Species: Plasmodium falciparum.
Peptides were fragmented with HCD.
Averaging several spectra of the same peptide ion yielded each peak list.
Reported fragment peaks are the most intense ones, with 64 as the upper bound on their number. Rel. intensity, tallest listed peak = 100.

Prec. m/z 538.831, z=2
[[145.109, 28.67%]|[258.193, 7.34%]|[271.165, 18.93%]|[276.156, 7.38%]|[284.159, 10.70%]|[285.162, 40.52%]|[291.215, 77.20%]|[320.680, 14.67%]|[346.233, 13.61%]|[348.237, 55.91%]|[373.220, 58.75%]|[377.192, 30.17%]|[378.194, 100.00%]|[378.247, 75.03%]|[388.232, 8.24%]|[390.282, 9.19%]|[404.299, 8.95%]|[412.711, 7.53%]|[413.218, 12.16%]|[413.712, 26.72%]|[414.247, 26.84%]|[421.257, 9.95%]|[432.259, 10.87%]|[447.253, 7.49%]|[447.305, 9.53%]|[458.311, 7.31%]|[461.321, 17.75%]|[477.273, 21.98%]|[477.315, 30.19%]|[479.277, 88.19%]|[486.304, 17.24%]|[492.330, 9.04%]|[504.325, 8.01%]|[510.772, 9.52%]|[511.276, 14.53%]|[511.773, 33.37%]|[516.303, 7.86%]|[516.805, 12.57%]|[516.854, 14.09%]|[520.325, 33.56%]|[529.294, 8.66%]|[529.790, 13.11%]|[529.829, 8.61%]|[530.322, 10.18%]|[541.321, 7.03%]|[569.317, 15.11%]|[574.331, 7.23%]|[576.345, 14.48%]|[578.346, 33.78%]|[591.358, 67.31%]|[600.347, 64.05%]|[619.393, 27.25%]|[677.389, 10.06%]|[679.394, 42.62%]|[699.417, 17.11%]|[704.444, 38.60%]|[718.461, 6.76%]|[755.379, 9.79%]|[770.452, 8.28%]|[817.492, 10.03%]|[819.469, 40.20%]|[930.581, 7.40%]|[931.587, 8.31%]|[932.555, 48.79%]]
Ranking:
1) [+144.1021]-LDINVSK[+144.1021] - firm, 99%
Formula: C42[13C]6H85N11[15N]2O14
Matched intensity: 36%
Protein match: DNA primase small subunit (PF14_0366, Q7KQM1)
Protein's organism: Plasmodium falciparum
Ion assignments: 291.22 y1, 378.25 y2, 591.36 y4, 600.35 b4, 373.22 b2, 819.47 y6, 704.44 y5, 477.32 y3, 145.11 tag ion, 486.30 b3, 699.42 b5, 530.32 p-17^2, 529.83 p-18^2, 258.19 b1, 458.31 a3, 574.33 y4-17